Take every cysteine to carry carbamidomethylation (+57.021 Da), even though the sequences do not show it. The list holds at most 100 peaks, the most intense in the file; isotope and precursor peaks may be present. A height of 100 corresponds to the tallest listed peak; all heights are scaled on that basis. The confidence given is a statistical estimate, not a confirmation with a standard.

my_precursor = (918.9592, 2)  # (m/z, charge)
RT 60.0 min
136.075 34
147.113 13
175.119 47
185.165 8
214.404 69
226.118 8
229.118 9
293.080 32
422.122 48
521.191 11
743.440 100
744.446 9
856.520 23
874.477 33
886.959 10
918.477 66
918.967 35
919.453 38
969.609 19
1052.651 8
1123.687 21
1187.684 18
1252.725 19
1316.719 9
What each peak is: 175.12: y1; 229.12: internal-EV; 293.08: b2; 422.12: b3; 521.19: b4; 743.44: y6; 744.45: y6 iso1; 856.52: y7; 886.96: precursor-64^2; 969.61: y8; 1052.65: y9-64; 1123.69: y10-64; 1187.68: y10; 1252.73: y11-64; 1316.72: y11
Sequence: M(+31.99)EEVEAM(+15.99)LLPETLKR
Probability: 0.90
Other contenders: nothing close
Mods: dioxidation on M1 and oxidation on M7
Monoisotopic mass: 1835.9009 Da
Error: +1.6 ppm
Explained intensity: 56%
Bonds covered: 8 of 14
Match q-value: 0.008
Precursor neutral mass: 1835.904 Da
Stretches of unproven order: M1-E2, A6-M7, P10-K14

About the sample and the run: Ancient dental calculus from individuals at archaeological sites in the Eastern Eurasian steppe was analysed by shotgun proteomics to detect dietary milk proteins. The aim was to date the onset of ruminant and horse dairying across about 5000 years. enzyme=trypsin. MS/MS acquired on Q Exactive.